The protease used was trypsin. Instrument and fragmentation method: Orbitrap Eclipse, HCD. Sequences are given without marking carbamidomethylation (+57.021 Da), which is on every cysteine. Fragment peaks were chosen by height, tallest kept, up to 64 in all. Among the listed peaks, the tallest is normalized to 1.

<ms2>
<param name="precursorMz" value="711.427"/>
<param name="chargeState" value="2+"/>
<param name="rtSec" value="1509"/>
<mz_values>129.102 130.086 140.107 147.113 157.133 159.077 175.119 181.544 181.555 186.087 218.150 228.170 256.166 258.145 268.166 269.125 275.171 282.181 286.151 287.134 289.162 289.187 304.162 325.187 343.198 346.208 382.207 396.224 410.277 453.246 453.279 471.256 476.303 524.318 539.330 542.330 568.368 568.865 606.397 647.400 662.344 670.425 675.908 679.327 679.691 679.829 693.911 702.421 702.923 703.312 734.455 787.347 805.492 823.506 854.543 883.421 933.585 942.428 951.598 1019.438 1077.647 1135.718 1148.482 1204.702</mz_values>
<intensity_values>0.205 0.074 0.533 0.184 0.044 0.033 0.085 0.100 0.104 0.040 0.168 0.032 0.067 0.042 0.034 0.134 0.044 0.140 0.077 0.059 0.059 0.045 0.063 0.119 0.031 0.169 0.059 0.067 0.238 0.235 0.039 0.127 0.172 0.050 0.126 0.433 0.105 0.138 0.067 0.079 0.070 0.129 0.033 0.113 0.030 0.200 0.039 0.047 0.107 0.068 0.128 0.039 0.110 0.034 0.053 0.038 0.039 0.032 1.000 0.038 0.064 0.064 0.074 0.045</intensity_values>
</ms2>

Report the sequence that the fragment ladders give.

Precursor record: m/z 711.427 | charge 2+ | neutral mass 1420.839 Da.

y series, C-terminal end first, starting from the mass of water plus a proton (19.018):
y1 147.113: +128.095 = K
y2 218.150: +71.037 = A
y3 289.187: +71.037 = A
y4 346.208: +57.021 = G
y6 542.330: +196.122 = perhaps P + V (order unknown)
y7 670.425: +128.095 = K
y? 854.543: +184.118 = perhaps A + L/I (order unknown)
y? 951.598: +97.055 = P
y? 1135.718: +184.120 = perhaps A + L/I (order unknown)
From the last y ion up to MH+: 286.13 = a gap that this step does not resolve

With a proton (1.007) as the starting point, the b ladder from the N-terminus reads:
b? 186.087: +185.080 = perhaps A + N, or G + Q (order unknown)
b? 287.134: +101.047 = T
b? 471.256: +184.122 = perhaps A + L/I (order unknown)
b? 1204.702: +733.446 = a gap that this step does not resolve
From the last b ion to the whole peptide (MH+ - H2O): 199.13 = perhaps A + K (order unknown)

Result: (185.080 Da)T(184.122 Da)P(184.118 Da)K(196.122 Da)GAAK, incomplete where a mass is shown.

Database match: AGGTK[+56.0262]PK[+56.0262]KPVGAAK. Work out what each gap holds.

The gap of 185.080 is AGG, calculated 185.080.
The gap of 184.122 is K[+56.0262], calculated 184.121.
The gap of 184.118 is K[+56.0262], calculated 184.121.
The gap of 196.122 is PV, calculated 196.121.
Whole peptide: calculated 1420.840 Da, measured 1420.839.

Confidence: 90%
Peak identities: y1-H2O = 129.102, y1-NH3 = 130.086, y1 = 147.113, internal GT = 159.077, b3 = 186.087, y2 = 218.150, b4-H2O = 269.125, internal K[+56.0262]P = 282.181, b4 = 287.134, y3 = 289.187, internal PVGA = 325.187, internal GTK[+56.0262] = 343.198, y4 = 346.208, internal PVGAA = 396.224, internal PK[+56.0262]K = 410.277, b5-H2O = 453.246, b5 = 471.256, y9^2 = 476.303, y6 = 542.330, y10^2 = 568.368, y10^2 M+1 = 568.865, internal PK[+56.0262]KPV = 606.397, y12^2 = 647.400, y7 = 670.425, y13^2 = 675.908, parent-H2O^2 = 702.421, y8 = 854.543, y9 = 951.598, y10 = 1135.718, b12 = 1204.702